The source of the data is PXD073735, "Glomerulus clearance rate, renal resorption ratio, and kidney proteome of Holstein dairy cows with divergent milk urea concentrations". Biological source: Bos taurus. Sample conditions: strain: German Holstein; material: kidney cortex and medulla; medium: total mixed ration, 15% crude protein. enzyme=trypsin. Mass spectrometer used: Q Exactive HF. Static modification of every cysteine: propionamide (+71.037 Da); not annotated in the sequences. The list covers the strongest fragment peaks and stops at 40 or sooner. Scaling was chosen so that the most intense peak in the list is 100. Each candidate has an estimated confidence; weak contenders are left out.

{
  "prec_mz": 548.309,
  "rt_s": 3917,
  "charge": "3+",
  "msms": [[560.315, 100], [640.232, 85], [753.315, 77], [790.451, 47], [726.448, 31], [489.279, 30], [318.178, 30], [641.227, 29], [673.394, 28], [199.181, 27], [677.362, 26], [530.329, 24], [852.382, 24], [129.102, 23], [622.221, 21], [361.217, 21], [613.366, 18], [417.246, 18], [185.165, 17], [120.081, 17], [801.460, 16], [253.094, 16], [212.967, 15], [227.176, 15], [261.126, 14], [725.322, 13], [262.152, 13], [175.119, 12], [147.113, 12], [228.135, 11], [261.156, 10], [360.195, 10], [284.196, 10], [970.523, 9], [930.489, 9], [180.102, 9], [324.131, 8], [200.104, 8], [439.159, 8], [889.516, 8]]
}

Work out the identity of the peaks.
175.119 (y1+ +R), 262.152 (y2+ +S), 361.217 (y3+ +V), 489.279 (y4+ +Q), 560.315 (y5+ +A), 673.394 (y6+ +I), 801.460 (y7+ +Q), 227.176 (b2+ +LL), 284.196 (b3+ +G), 970.523 (b10+), 199.181 (a2+)

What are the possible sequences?
LLGLTGSAEQIAQVSR
Confidence: 0.99
Apparently also in the isolation window: DHADSNIVIM(ox)LVGNK (3+, m/z 547.95): 147.113 (y1+), 253.094 (b2+), 261.156 (y2+), 318.178 (y3+), 324.131 (b3+), 417.246 (y4+), 439.159 (b4+), 530.329 (y5+), 640.232 (b6+), 677.362 (y6+), 753.315 (b7+), 790.451 (y7+), 852.382 (b8+), 889.516 (y8+)